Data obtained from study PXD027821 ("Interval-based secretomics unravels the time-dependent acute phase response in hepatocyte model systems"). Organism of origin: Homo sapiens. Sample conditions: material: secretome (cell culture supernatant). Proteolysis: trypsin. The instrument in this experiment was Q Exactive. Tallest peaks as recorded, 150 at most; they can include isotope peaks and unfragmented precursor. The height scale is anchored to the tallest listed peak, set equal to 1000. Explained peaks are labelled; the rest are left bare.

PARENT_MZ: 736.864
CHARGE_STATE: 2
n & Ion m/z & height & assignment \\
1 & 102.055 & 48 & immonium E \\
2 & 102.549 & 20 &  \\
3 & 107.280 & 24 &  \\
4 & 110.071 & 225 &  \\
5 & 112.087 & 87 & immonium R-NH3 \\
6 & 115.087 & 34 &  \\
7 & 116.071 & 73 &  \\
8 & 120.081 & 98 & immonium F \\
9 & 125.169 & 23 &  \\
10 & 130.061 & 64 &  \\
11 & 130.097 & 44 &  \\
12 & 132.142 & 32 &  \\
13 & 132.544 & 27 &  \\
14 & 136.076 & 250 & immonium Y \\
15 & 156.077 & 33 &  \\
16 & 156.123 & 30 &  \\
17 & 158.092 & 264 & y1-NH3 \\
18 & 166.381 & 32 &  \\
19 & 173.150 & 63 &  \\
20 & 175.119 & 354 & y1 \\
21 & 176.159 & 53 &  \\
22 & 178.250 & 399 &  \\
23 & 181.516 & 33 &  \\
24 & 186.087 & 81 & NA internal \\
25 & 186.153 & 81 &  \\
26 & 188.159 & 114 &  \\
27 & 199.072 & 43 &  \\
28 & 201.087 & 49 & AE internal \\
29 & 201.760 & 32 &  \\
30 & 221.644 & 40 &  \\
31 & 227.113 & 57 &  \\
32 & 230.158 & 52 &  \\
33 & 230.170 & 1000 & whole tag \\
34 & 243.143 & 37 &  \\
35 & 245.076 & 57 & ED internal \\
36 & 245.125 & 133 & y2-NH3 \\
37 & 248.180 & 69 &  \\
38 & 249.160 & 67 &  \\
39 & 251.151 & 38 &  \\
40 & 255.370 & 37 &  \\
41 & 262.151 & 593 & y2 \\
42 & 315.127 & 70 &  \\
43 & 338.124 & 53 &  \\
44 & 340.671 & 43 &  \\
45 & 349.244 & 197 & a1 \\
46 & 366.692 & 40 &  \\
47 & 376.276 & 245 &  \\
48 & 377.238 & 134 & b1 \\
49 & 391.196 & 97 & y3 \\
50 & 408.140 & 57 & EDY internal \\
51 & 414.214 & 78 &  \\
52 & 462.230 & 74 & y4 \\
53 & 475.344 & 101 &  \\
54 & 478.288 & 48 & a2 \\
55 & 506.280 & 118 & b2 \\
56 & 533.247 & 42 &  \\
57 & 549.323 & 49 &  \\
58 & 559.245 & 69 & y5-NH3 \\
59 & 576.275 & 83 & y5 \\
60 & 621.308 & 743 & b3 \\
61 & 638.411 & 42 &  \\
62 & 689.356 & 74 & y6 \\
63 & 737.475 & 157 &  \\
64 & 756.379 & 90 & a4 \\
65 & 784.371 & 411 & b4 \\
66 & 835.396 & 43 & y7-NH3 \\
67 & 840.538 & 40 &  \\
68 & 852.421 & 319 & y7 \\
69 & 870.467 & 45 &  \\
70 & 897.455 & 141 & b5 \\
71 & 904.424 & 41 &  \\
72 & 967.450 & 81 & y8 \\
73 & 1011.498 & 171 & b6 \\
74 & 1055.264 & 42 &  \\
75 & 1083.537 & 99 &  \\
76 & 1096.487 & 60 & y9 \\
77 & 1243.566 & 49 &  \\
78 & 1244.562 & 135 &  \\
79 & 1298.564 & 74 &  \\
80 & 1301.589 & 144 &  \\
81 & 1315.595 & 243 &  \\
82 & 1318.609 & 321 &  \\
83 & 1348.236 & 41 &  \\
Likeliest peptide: (tmt)-FEDYLNAESR [confident, 99%]
Molecular formula: C62[13C]4H98N15[15N]O22 | Bond coverage: 9 of 9 | From protein: Septin-7 (SEPTIN7, Q16181) | Protein's organism: Homo sapiens